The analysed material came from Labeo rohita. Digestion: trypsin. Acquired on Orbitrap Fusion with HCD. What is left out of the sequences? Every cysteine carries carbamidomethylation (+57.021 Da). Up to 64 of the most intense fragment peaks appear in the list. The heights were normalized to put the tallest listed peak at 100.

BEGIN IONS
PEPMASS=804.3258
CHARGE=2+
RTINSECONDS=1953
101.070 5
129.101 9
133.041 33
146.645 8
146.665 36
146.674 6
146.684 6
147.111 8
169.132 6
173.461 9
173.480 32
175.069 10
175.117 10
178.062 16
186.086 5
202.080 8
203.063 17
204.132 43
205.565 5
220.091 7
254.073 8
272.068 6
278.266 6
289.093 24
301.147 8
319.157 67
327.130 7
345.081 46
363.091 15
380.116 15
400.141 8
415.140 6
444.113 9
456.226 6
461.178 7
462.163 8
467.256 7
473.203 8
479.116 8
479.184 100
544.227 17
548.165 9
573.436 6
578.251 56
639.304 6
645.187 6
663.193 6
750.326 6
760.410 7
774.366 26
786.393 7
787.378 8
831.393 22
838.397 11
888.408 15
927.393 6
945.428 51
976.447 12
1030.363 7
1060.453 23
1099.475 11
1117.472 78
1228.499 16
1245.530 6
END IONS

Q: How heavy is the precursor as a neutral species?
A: With 1.00728 as the proton mass, (m/z − 1.00728) × 2 = 1606.637 Da.

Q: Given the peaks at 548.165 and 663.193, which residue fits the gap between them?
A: A gap of 115.028 fits aspartate (D), residue mass 115.027.

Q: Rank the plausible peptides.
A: DSCQGDGGGPVVCN[Deamidated]GK (99%)

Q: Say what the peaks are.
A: 479.184 y4, 1117.472 y12, 319.157 y3, 578.251 y5, 945.428 y10, 345.081 b3-H2O, 204.132 y2, 133.041 imm(C(cam)), 774.366 y7, 289.093 CQ internal, 1060.453 y11, 831.393 y8, 203.063 b2, 1228.499 y13-NH3, 363.091 b3, 888.408 y9, 1099.475 y12-H2O, 175.069 a2, 548.165 b5, 129.101 y1-H2O, 301.147 y3-H2O, 462.163 y4-NH3, 147.111 y1, 1030.363 b11, 1245.530 y13, 663.193 b6, 645.187 b6-H2O, 186.086 QG internal, 101.070 imm(Q)

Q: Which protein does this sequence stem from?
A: trypsin (ROHU_034775, A0A498L684), residues 192 to 207.

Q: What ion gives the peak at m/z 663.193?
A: m/z 663.193 is b6: the first 6 residues (DSCQGD), charge 1+.

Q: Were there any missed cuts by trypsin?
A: No missed cleavages.